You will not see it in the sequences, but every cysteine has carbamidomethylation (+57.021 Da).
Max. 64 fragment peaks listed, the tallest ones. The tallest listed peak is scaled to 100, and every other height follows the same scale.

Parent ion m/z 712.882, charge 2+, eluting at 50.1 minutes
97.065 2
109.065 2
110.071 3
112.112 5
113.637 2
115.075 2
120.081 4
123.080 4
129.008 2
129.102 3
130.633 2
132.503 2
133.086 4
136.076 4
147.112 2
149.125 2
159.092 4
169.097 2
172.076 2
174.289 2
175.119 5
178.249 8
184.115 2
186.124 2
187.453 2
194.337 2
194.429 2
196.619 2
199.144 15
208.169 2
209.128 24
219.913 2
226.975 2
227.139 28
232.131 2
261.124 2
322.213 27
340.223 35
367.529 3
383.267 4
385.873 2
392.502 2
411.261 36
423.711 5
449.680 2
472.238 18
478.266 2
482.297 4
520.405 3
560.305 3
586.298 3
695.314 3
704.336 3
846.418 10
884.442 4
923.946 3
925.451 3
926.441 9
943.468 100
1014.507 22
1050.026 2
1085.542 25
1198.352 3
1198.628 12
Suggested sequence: [+26.0157]-LSLAAPPYYTFR 90%
Mods: an acetaldehyde adduct on the N-terminus; Matched intensity: 80%; Backbone bonds with an ion: 7 of 11
What each peak is: 112.112 = a1, 120.081 = immonium F, 136.076 = immonium Y, 169.097 = int(AP), 175.119 = y1, 199.144 = a2, 209.128 = b2-H2O, 227.139 = b2, 261.124 = int(PY), 322.213 = b3-H2O, 340.223 = b3, 383.267 = a4, 411.261 = b4, 423.711 = y6^2+, 472.238 = y7^2+, 482.297 = b5, 586.298 = y4, 846.418 = y6, 925.451 = y7-H2O, 926.441 = y7-NH3, 943.468 = y7, 1014.507 = y8, 1085.542 = y9, 1198.628 = y10

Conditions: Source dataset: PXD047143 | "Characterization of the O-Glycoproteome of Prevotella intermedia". The biological material was derived from Prevotella intermedia ATCC 25611 = DSM 20706. Recorded for this sample: strain: ATCC 25611. Peptides were generated by digestion with trypsin. The data come from Orbitrap Fusion Lumos.